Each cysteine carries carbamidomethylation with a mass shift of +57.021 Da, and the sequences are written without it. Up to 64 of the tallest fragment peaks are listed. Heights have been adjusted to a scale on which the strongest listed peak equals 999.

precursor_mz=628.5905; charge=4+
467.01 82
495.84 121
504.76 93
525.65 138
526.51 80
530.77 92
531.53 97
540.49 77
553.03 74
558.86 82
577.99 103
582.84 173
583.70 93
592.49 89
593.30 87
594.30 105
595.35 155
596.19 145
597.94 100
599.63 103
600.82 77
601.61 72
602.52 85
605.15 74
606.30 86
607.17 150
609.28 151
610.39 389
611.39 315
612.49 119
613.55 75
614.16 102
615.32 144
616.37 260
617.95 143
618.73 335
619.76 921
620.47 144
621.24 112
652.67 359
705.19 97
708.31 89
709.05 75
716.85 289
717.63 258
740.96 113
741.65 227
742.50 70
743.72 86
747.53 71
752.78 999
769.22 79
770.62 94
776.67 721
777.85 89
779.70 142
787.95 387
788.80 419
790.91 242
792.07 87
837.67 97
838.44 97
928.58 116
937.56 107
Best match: LASQAKPAAVAAENEEIGAHIKHR
P(correct): 99%
Lower-ranked matches: -
Mods: none
Calculated monoisotopic mass: 2510.3354 Da
Precursor mass error: -1.0 ppm
Bond coverage: 8 of 23
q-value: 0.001
Measured neutral mass: 2510.333 Da
Marked peaks:
  716.85 y12++
  752.78 y13++
  787.95 y14++
  837.67 y15++
  747.53 y21+++
  776.67 y22+++
  937.56 b10
  540.49 b12++
  605.15 b13++
  790.91 b16++

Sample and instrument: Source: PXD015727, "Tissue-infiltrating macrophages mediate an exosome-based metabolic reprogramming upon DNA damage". Biological source: Mus musculus. Experimental condition: run type: fraction series; material: bone marrow-derived macrophage conditioned medium; medium: serum-free medium; time: 24 hours culture; extract: SDS-PAGE gel slices, in-gel trypsin digest. Proteolysis: trypsin. Instrument: LTQ Orbitrap. Low-resolution MS/MS; allow 0.5 m/z on fragment masses.